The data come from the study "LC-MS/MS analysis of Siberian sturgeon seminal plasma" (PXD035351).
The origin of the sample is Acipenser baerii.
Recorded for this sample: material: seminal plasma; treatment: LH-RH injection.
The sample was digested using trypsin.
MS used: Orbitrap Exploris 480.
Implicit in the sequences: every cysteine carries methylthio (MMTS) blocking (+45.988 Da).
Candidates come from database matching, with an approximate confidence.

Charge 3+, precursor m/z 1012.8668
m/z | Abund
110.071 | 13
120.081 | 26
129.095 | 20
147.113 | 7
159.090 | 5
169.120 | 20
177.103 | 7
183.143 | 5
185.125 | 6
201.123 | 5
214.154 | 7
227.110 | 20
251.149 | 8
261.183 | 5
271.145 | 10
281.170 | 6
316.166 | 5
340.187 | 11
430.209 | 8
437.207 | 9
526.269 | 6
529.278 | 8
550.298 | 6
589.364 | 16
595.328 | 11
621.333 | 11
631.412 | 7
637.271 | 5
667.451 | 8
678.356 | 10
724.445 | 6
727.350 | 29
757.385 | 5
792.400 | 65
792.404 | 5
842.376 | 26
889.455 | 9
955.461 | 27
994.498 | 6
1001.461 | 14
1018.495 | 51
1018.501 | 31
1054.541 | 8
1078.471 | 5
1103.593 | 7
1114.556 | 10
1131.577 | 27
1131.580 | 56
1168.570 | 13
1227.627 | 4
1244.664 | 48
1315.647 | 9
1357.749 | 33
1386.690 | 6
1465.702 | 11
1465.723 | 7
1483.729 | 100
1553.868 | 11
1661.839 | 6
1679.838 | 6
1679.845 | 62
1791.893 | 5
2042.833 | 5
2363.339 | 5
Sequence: HIADLAGNPELILPVPAFNVIN(+0.98)GGSHAGNK
How sure: 99%
Share of listed intensity explained: 70% | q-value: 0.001
Annotated peaks:
* 147.113 = y1+
* 526.269 = y5+
* 727.350 = y8+
* 842.376 = y9+
* 955.461 = y10+
* 1168.570 = y12+
* 1315.647 = y13+
* 1386.690 = y14+
* 1483.729 = y15+
* 1679.845 = y17+
* 251.149 = b2+
* 550.298 = b5+
* 621.333 = b6+
* 678.356 = b7+
* 792.400 = b8+
* 889.455 = b9+
* 1018.495 = b10+
* 1131.580 = b11+
* 1244.664 = b12+
* 1357.749 = b13+
* 1553.868 = b15+
* 1465.723 = y15-H2O+
* 1661.839 = y17-H2O+
* 1001.461 = b10-NH3+
* 1114.556 = b11-NH3+
* 1227.627 = b12-NH3+
* 316.166 = int(PAF)
* 340.187 = int(PEL)
* 430.209 = int(PAFN)
* 529.278 = int(PAFNV)
* 110.071 = imm. H
* 120.081 = imm. F